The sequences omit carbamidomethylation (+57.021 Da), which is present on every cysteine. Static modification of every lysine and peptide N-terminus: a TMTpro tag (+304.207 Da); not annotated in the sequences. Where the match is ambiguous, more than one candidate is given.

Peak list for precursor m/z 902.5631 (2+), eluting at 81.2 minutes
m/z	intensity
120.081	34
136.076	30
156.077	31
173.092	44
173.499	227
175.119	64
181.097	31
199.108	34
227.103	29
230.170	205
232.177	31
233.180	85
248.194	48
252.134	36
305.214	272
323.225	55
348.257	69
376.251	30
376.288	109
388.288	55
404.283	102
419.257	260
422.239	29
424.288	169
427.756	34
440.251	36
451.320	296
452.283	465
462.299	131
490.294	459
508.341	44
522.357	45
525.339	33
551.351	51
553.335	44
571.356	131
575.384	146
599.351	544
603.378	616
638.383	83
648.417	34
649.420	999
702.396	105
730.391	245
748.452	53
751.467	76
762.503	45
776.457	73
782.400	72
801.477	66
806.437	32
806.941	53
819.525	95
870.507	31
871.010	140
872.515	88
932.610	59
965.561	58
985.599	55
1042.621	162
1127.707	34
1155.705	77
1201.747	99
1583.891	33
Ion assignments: 451.320 y1 +K; 649.420 y3 +PT; 762.503 y4 +I; 819.525 y5 +G; 932.610 y6 +L; 1201.747 y9 +PTA; 419.257 b1 +N; 490.294 b2 +A; 603.378 b3 +L; 801.477 b5 +PT; 872.515 b6 +A; 985.599 b7 +L; 1042.621 b8 +G; 1155.705 b9 +I; 462.299 a2; 575.384 a3; 1127.707 a9; 173.092 int TA; 181.097 int PT-H2O; 199.108 int PT; 440.251 int PTALG; 553.335 int PTALGI; 305.214 tag ion
Top hit: NALPTALGIPTK
Certainty: 99%
Lower-ranked matches: none found
Precursor mass error: +0.1 ppm; Explained intensity: 52%; Bonds covered: 9 of 11; Protein's organism: Rattus norvegicus; Order taken from the database: P4-T5, P10-T11

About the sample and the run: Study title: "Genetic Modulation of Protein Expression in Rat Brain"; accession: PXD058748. Derived from Rattus norvegicus. Sample conditions: material: whole brain. Protease used: trypsin. Spectra were acquired by HCD fragmentation; the instrument was Orbitrap Fusion.